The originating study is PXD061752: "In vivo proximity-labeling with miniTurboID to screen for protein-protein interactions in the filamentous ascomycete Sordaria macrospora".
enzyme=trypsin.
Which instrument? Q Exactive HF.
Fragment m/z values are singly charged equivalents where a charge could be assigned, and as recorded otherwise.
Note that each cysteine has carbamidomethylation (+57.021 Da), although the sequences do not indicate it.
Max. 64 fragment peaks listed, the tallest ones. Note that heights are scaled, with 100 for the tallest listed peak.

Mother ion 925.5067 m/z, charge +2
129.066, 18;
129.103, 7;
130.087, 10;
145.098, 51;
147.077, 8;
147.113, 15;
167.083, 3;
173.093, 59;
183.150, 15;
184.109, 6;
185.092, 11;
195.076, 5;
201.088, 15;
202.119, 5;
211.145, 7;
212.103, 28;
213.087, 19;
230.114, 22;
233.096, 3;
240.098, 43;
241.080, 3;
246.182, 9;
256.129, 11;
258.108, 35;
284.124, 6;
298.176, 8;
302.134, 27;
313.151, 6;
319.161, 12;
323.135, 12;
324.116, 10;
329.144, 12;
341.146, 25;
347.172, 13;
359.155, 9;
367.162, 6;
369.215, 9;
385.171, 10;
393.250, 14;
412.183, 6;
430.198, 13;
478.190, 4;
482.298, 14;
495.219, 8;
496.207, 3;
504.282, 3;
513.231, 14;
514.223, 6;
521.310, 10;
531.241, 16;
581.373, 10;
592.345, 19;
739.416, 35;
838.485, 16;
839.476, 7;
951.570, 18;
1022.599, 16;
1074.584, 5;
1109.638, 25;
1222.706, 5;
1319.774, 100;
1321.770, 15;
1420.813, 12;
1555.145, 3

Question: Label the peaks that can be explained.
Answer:
mz,ion
147.113,y1 +K
246.182,y2 +V
393.250,y3 +F
521.310,y4 +Q
592.345,y5 +A
739.416,y6 +F
838.485,y7 +V
951.570,y8 +L
1022.599,y9 +A
1109.638,y10 +S
1319.774,y12 +PL
1420.813,y13 +T
173.093,b2 +TA
302.134,b3 +E
430.198,b4 +Q
531.241,b5 +T
129.103,y1-H2O
130.087,y1-NH3
504.282,y4-NH3
284.124,b3-H2O
412.183,b4-H2O
513.231,b5-H2O
145.098,a2
183.150,internal-PL-CO
201.088,internal-AE
202.119,internal-QT-CO
211.145,internal-PL
212.103,internal-QT-H2O
230.114,internal-QT
240.098,internal-EQ-H2O
258.108,internal-EQ
298.176,internal-PLS
329.144,internal-AEQ
341.146,internal-EQT-H2O
347.172,internal-FAQ
359.155,internal-EQT
369.215,internal-PLSA
482.298,internal-PLSAL

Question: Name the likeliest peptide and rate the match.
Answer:
1) TAEQTPLSALVFAQFVK 0.99

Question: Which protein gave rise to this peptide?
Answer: Aldehyde dehydrogenase (SMACR_08869, A0A8S8ZEQ2), residues 191 to 207.

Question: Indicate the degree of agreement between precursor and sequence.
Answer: The expected m/z is 925.5066, making the error +0.2 ppm.